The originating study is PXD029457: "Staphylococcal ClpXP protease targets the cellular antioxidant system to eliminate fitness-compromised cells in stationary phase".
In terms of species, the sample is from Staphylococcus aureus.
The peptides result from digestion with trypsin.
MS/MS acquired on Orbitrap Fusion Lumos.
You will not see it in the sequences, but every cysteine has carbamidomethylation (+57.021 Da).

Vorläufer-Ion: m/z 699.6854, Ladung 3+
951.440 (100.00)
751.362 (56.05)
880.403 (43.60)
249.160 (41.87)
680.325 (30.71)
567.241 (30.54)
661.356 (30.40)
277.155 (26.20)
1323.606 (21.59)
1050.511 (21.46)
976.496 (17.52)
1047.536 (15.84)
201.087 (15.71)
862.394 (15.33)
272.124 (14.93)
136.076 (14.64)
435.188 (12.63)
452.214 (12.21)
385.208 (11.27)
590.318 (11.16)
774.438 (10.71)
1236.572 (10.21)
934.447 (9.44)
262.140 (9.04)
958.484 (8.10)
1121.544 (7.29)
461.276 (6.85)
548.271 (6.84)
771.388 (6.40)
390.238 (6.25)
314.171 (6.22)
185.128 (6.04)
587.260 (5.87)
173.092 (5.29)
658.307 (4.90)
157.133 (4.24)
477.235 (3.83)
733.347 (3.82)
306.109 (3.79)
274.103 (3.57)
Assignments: 951.440 = y8 | 751.362 = y6 | 880.403 = y7 | 249.160 = a2 | 680.325 = y5 | 567.241 = y4 | 661.356 = b6 | 277.155 = b2 | 1323.606 = y12 | 1050.511 = y9 | 976.496 = b9 | 1047.536 = b10 | 201.087 = int. AE | 862.394 = y7-H2O | 272.124 = int. AEA | 136.076 = Imm-Y | 435.188 = y3-NH3 | 452.214 = y3 | 385.208 = int. IAEA | 590.318 = b5 | 774.438 = b7 | 1236.572 = y11 | 262.140 = y2 | 958.484 = b9-H2O | 1121.544 = y10 | 461.276 = b4 | 390.238 = b3 | 314.171 = int. IAE | 185.128 = int. IA | 173.092 = int. AE-CO | 157.133 = int. IA-CO | 733.347 = y6-H2O | 306.109 = int. DW[+3.9949] | 274.103 = int. SDA
Putative peptide: YIIAEALSDAVAEALDW[+3.9949]DK
How sure: good
Could also be: none in contention
Mods: oxidation to kynurenine on W17 | Molecular formula: C94H145N21O33 | Calculated mass: 2096.0314 Da | Error: +1.4 ppm | Share of listed intensity explained: 94% | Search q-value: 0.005 | Residues the ladder does not order: Y1-I2, D18-K19